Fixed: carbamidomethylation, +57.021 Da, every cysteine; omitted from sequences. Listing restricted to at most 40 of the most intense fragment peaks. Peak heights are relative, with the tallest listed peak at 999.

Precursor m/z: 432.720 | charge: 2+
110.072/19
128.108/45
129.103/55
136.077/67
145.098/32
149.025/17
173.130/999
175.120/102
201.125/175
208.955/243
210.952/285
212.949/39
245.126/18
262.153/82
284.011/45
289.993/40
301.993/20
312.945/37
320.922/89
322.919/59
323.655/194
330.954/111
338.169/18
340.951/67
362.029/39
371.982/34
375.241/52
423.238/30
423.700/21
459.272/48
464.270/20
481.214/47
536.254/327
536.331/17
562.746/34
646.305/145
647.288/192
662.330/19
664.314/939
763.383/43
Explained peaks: 175.12 is y1 | 262.15 is y2 | 375.24 is y3 | 664.31 is y5 | 763.38 is y6 | 201.13 is b2 | 245.13 is y2-NH3 | 646.31 is y5-H2O | 647.29 is y5-NH3 | 323.66 is y5-H2O^2 | 173.13 is a2
Match: TVQ[Deamidated]CLSR 99%
PTMs: deamidation on Q3
Formula: C34H61N11O13S
Calculated monoisotopic mass: 863.4171 Da
Protein match: Propionyl-CoA carboxylase alpha chain, mitochondrial (PCCA, P05165)
Protein positions: 613-619
Residues whose order the peaks leave open: Q3-C4

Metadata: The sample under study is from Homo sapiens. Proteolysis was carried out with trypsin. Precursor fragmentation: HCD.